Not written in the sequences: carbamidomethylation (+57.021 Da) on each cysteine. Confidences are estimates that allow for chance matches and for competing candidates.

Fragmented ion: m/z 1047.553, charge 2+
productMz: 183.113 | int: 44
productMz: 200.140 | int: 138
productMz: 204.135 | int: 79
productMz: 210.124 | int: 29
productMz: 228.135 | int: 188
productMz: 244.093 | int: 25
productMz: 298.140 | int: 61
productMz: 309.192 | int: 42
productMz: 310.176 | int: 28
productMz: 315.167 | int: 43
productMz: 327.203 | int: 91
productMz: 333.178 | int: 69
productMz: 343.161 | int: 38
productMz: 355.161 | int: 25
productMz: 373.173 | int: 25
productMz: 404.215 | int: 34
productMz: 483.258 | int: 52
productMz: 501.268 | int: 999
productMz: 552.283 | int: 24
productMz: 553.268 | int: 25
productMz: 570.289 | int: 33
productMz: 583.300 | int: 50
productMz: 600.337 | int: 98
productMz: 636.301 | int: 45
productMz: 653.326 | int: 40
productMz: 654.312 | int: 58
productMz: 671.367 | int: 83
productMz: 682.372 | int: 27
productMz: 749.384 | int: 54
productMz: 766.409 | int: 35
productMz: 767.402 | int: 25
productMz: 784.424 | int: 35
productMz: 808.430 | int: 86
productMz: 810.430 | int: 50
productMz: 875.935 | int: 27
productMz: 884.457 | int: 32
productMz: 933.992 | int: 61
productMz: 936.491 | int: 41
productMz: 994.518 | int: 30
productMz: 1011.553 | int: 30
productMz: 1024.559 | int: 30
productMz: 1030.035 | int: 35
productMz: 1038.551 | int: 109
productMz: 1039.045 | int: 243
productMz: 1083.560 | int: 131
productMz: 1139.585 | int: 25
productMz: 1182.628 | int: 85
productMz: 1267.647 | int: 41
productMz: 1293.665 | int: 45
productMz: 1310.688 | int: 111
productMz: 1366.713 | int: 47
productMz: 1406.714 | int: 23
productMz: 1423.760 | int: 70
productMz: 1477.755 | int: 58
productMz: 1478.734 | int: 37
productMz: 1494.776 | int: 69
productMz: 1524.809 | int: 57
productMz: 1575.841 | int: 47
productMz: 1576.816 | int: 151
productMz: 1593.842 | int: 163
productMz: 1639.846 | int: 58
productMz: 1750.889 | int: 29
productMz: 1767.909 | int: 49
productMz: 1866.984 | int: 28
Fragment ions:
- y2, 204.135
- y3, 333.178
- y4, 404.215
- y5, 501.268
- y6, 600.337
- y8, 808.430
- y9, 936.491
- y10, 1083.560
- y11, 1182.628
- y12, 1310.688
- y14, 1524.809
- y15, 1639.846
- y16, 1767.909
- y16^2, 884.457
- y17, 1866.984
- y17^2, 933.992
- b2, 228.135
- b3, 327.203
- b5, 570.289
- b7, 784.424
- b9, 1011.553
- b13, 1494.776
- b14, 1593.842
- y3-18, 315.167
- y5-18, 483.258
- y12-17, 1293.665
- y16-17, 1750.889
- b2-18, 210.124
- b3-18, 309.192
- b3-17, 310.176
- b5-18, 552.283
- b5-17, 553.268
- b6-18, 653.326
- b6-17, 654.312
- b7-18, 766.409
- b7-17, 767.402
- b9-17, 994.518
- b12-17, 1406.714
- b13-17, 1477.755
- b14-18, 1575.841
- b14-17, 1576.816
- a2, 200.140
- prec-18^2, 1038.551
- prec-17^2, 1039.045
- int(QD), 244.093
- int(PAE), 298.140
- int(VQD), 343.161
- int(PAEG), 355.161
First choice: QVVQDTIQVFQHAVPAEGK
Est. probability: 0.99
Alternative assignments: -
Chemical formula: C93H148N26O29
Cleavages seen: 14 of 18
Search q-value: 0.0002
Residues whose order the peaks leave open: Q1-V2, T6-I7, H12-A13, G18-K19

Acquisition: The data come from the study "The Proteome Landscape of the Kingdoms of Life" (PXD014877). Proteolysis: trypsin. For these measurements the instrument was Q Exactive and fragmentation was done by HCD.